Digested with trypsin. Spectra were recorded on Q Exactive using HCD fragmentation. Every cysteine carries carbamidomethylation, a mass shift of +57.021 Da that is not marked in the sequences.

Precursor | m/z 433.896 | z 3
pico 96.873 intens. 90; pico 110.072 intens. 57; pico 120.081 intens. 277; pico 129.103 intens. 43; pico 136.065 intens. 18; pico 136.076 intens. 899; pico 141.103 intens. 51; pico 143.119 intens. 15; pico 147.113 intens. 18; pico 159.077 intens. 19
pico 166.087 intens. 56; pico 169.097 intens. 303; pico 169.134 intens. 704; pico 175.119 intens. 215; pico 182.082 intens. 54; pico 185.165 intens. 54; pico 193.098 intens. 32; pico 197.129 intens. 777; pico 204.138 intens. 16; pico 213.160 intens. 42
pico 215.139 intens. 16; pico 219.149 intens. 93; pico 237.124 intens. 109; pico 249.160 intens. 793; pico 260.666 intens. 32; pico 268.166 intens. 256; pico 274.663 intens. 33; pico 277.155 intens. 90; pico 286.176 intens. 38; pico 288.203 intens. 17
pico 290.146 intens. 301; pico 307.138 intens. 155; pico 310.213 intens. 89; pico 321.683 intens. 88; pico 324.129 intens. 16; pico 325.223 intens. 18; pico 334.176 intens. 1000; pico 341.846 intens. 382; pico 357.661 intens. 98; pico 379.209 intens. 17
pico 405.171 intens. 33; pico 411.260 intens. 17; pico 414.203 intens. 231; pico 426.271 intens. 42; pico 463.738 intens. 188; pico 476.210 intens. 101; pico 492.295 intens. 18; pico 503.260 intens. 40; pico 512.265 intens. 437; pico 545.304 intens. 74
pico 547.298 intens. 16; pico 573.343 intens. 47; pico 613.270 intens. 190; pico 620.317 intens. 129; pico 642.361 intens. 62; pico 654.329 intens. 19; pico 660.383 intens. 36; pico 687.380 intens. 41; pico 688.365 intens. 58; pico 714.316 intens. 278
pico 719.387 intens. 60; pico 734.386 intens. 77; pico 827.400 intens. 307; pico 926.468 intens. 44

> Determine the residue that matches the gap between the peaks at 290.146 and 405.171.
The residue mass of aspartate (D) is 115.027, which matches the gap of 115.025.

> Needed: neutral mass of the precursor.
The neutral mass is 1298.666 Da, from (m/z − 1.00728) × 3.

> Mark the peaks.
175.119 -> y1, 290.146 -> y2, 405.171 -> y3, 476.210 -> y4, 613.270 -> y5, 307.138 -> y5++, 714.316 -> y6, 357.661 -> y6++, 827.400 -> y7, 414.203 -> y7++, 926.468 -> y8, 463.738 -> y8++, 512.265 -> y9++, 341.846 -> y9+++, 277.155 -> b2, 503.260 -> y9-H2O++, 249.160 -> a2, 169.134 -> internal PV-CO, 185.165 -> internal VL-CO, 197.129 -> internal PV, 213.160 -> internal VL, 215.139 -> internal LT, 310.213 -> internal IPV, 324.129 -> internal HAD, 411.260 -> internal PVLT, 110.072 -> imm(H), 136.076 -> imm(Y)

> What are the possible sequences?
YIPVLTHADDR
Posterior probability: 99%
Probably mixed in: LQHIPAPGEALR/3 at m/z 434.58, with 288.203 -> y2, 379.209 -> b3, 492.295 -> b4, 545.304 -> y5, 642.361 -> y6, 660.383 -> b6